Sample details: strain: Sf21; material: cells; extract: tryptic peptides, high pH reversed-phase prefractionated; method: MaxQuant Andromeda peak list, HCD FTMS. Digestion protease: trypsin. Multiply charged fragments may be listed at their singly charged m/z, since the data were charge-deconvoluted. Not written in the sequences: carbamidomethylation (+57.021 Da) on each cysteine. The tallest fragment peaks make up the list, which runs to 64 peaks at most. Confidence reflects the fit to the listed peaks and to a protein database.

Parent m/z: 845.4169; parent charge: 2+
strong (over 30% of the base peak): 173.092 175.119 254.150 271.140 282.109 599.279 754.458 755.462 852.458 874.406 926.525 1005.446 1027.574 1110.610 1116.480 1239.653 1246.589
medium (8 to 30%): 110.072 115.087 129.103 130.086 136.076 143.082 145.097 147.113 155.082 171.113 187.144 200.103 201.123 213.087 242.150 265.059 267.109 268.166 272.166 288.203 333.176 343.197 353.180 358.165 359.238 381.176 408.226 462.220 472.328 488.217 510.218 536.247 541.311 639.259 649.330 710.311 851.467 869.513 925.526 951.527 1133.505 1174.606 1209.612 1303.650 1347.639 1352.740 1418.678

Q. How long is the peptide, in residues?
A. Length: 15 residues.

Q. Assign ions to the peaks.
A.
- imm(H), 110.072
- y1-18, 129.103
- y1-17, 130.086
- a2, 145.097
- y1, 147.113
- b2-18, 155.082
- b2, 173.092
- b3-18, 254.150
- y3, 333.176
- b4, 343.197
- y4, 462.220
- y5, 599.279
- y6-17, 710.311
- y7, 874.406
- y8, 1005.446
- y9-17, 1116.480
- y9, 1133.505
- y10, 1246.589
- y11, 1347.639
- y12, 1418.678

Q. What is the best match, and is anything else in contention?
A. {"ATVATLQMFQHEGEK": "99%"}